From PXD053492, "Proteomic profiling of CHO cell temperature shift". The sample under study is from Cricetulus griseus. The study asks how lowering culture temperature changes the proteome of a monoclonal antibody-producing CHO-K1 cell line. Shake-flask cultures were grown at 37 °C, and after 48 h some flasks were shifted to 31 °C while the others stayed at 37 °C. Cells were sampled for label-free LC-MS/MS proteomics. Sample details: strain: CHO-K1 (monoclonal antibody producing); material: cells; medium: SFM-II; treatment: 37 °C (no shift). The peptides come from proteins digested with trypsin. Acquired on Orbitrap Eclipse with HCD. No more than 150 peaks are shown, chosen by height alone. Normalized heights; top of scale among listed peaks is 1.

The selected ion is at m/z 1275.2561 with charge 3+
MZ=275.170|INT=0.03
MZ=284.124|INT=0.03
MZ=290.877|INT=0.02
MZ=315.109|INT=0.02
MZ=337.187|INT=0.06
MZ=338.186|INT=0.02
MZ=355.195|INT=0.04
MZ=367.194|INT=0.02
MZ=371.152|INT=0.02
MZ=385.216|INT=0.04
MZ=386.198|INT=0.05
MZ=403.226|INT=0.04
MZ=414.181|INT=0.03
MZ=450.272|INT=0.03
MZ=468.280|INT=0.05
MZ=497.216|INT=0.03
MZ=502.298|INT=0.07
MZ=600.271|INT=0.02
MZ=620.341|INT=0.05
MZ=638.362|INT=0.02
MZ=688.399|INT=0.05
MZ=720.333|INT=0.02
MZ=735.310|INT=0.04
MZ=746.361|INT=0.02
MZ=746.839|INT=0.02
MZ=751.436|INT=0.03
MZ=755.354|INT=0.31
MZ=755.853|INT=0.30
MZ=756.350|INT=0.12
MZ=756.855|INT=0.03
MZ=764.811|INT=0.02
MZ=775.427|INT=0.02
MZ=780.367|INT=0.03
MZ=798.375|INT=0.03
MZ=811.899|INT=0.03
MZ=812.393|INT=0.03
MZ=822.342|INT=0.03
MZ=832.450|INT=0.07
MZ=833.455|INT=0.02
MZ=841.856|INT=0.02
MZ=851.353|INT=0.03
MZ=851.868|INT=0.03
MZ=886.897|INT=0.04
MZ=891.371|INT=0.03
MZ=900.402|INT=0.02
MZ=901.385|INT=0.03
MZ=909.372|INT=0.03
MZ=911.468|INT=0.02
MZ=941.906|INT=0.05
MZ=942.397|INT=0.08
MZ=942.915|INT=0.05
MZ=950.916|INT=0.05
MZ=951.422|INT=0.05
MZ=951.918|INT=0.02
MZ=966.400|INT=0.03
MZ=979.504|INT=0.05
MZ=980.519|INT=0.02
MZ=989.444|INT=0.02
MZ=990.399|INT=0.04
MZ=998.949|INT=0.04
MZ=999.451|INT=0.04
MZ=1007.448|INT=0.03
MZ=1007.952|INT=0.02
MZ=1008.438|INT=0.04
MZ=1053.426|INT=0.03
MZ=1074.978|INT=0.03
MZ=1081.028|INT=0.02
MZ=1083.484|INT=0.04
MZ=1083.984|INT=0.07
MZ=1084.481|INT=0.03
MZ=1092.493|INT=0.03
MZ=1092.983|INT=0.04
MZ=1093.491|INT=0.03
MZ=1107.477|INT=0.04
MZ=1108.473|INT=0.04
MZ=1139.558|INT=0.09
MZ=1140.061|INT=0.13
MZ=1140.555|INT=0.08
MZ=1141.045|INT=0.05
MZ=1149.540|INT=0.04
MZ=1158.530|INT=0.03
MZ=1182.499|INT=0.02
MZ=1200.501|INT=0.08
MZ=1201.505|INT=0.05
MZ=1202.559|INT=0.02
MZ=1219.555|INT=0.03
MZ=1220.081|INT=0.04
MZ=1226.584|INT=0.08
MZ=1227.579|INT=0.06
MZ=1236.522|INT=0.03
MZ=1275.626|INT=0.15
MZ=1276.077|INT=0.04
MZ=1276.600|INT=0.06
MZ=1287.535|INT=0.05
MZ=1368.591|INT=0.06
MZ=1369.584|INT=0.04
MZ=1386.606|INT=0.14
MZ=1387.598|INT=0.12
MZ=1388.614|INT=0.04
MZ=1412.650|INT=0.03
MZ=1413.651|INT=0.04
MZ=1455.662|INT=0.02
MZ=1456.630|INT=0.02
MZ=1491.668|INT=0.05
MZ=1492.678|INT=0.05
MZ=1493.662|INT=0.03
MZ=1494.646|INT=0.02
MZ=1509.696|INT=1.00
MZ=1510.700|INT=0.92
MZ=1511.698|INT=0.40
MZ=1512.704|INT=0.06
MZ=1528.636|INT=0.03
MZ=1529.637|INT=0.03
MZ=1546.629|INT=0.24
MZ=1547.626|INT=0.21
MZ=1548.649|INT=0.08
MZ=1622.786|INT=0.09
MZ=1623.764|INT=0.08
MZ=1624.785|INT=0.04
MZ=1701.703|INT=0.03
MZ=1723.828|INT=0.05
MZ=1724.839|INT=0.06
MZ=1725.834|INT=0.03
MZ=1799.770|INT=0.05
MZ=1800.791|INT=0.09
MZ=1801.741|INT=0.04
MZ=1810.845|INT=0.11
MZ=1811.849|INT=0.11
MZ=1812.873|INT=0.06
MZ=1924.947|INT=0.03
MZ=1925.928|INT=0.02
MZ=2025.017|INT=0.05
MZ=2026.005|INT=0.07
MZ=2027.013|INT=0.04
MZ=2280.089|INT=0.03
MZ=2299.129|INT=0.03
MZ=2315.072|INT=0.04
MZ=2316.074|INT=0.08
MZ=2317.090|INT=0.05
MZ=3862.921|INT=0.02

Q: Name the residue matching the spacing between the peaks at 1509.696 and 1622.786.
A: Taking the difference yields 113.090, in agreement with leucine or isoleucine (L/I), residue mass 113.084.

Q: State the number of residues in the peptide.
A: 37 residues long.

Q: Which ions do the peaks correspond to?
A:
y(2) +QK: 275.170
y(3) +Q: 403.226
y(4) +V: 502.298
y(6) +SV: 688.399
y(7) +S: 775.427
y(8) +G: 832.450
y(9) +F: 979.504
y(10) +C[Carbamidomethyl]: 1139.558
y(11) +S: 1226.584
y(13) +GE: 1412.650
y(14) +P: 1509.696
y(14)²⁺: 755.354
y(15) +L: 1622.786
y(15)²⁺: 811.899
y(16) +T: 1723.828
y(17) +S: 1810.845
y(19) +TL: 2025.017
b(7): 735.310
b(8) +S: 822.342
b(9) +S: 909.372
b(10) +G: 966.400
b(11) +S: 1053.426
b(12) +F: 1200.501
b(13) +S: 1287.535
b(14) +V: 1386.606
b(15) +C[Carbamidomethyl]: 1546.629
b(18) +PGV: 1799.770
b(18)²⁺: 900.402
b(19)²⁺ +T: 950.916
b(20)²⁺ +L: 1007.448
b(23) +STL: 2315.072
y(3)-H2O: 385.216
y(3)-NH3: 386.198
y(14)-H2O: 1491.668
y(14)-NH3: 1492.678
y(14)-H2O²⁺: 746.361
y(14)-NH3²⁺: 746.839
b(9)-H2O: 891.371
b(12)-H2O: 1182.499
b(14)-H2O: 1368.591
b(15)-H2O: 1528.636
b(15)-H2O²⁺: 764.811
b(17)-H2O²⁺: 841.856
b(19)-H2O²⁺: 941.906
b(19)-NH3²⁺: 942.397
b(20)-NH3²⁺: 998.949
b(22)-H2O²⁺: 1092.493
b(23)-NH3²⁺: 1149.540
internal-PGE: 284.124
internal-C[Carbamidomethyl]PG: 315.109
internal-PGVT: 355.195
internal-VC[Carbamidomethyl]PG: 414.181
internal-PGVTL: 468.280
y(14)²⁺+i: 755.853
y(14)²⁺+2i: 756.350
y(14)²⁺+3i: 756.855
y(8)+i: 833.455
b(19)²⁺+i: 951.422
b(19)²⁺+2i: 951.918
b(20)-NH3²⁺+i: 999.451
b(20)²⁺+i: 1007.952
y(10)+i: 1140.555
b(12)+i: 1201.505
y(11)+i: 1227.579
b(14)-H2O+i: 1369.584
b(14)+i: 1387.598
y(13)+i: 1413.651
y(14)+i: 1510.700
y(14)+2i: 1511.698
y(14)+3i: 1512.704
b(15)-H2O+i: 1529.637
b(15)+i: 1547.626
y(16)+i: 1724.839
y(16)+2i: 1725.834
y(17)+i: 1811.849
y(19)+i: 2026.005
y(19)+2i: 2027.013
b(23)+i: 2316.074
b(23)+2i: 2317.090

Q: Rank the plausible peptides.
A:
1) SKDSSTESSGSFSVC[Carbamidomethyl]PGVTLSTLPGESC[Carbamidomethyl]FGSSVVQQK (0.99)

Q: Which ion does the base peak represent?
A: That's y(14) at m/z 1509.696, in other words the last 14 residues (PGESCFGSSVVQQK), charge 1+.

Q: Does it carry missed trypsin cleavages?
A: Cleavage did not occur after K2; the total is 1.